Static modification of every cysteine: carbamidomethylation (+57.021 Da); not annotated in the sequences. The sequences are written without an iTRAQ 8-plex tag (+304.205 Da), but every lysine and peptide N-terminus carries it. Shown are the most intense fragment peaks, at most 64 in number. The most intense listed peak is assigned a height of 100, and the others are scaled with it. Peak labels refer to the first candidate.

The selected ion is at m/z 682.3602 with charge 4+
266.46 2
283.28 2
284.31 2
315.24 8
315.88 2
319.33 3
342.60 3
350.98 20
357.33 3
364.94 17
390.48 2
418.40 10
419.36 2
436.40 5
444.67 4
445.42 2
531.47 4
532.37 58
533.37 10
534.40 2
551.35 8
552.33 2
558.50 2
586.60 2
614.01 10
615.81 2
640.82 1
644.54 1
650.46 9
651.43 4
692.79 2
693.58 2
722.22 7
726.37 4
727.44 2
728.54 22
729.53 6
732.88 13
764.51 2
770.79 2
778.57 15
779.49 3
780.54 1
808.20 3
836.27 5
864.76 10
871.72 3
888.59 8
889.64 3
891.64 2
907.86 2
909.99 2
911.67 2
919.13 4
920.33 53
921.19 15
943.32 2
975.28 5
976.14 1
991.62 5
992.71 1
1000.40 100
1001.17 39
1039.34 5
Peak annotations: 436.40 is y3 +FNR, 551.35 is y4 +D, 650.46 is y5 +V, 891.64 is y7 +IQ, 836.27 is y14^2, 871.72 is y15^2 +A, 920.33 is y16^2 +P, 614.01 is y16^3, 1000.40 is y17^2 +C, 418.40 is b1 +I, 532.37 is b2 +N, 315.24 is b3^2 +P, 728.54 is b4 +V, 364.94 is b4^2, 888.59 is b5 +C, 975.28 is b15^2, 1039.34 is b16^2 +Q, 390.48 is a1, 778.57 is y6 or y13^2, 419.36 is b1 iso1, 552.33 is y4 iso1, 651.43 is y5 iso1, 729.53 is b4 iso1, 889.64 is b5 iso1
Proposed peptide: INPVCPADLVIDHSIQVDFNR
Est. probability: 99%
Modified residues: only the fixed ones
Theoretical neutral mass: 2725.4164 Da
Share of listed intensity explained: 65%
Bond coverage: 12 of 20
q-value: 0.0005
Precursor neutral mass: 2725.412 Da
Residues the ladder does not order: D8-S14, F19-R21

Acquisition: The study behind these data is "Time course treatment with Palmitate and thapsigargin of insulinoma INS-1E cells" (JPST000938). Sample origin: Rattus rattus. Recorded for this sample: material: INS-1E insulinoma cells; strain: INS-1E. The protease here was trypsin. Instrument and fragmentation method: LTQ Orbitrap Velos, CID. Fragments were measured at unit resolution, so match them within 0.5 m/z.